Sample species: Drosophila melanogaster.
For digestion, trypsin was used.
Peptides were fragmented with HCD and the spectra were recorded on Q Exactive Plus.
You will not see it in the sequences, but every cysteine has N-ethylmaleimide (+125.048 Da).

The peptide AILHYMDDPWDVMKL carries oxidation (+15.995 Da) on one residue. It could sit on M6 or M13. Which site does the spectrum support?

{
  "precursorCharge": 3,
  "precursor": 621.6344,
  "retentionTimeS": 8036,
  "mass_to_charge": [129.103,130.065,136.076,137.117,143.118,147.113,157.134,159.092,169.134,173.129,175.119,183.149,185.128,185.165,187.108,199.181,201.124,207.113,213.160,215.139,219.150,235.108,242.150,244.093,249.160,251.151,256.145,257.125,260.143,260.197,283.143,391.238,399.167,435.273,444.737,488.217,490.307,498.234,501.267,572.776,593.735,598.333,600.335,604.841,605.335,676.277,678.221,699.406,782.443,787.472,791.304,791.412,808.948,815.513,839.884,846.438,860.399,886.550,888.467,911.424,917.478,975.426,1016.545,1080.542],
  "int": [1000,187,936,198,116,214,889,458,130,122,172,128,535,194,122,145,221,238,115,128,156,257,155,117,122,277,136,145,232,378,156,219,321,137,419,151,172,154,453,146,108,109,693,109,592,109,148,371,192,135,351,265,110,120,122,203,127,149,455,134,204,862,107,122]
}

With the modification at M6, the peptide reads AILHYM[Oxidation]DDPWDVMKL. The fragment evidence, y(5) at 605.335, y(7) at 888.467 and b(8) at 975.426, agrees with M6 but not with M13.

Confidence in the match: confident, 99%
Interpreted peaks: immonium Y 136.076, a(2) 157.134, immonium W 159.092, b(2) 185.128, int LH 251.151, int MK 260.143, y(2) 260.197, y(3) 391.238, int DPW 399.167, b(4) 435.273, y(7)++ 444.737, b(8)++ 488.217, y(4) 490.307, int PWDV 498.234, b(5) 598.333, y(5) 605.335, y(6) 791.412, y(13)++ 839.884, b(7) 860.399, y(7) 888.467, b(8)-CH4SO 911.424, b(8) 975.426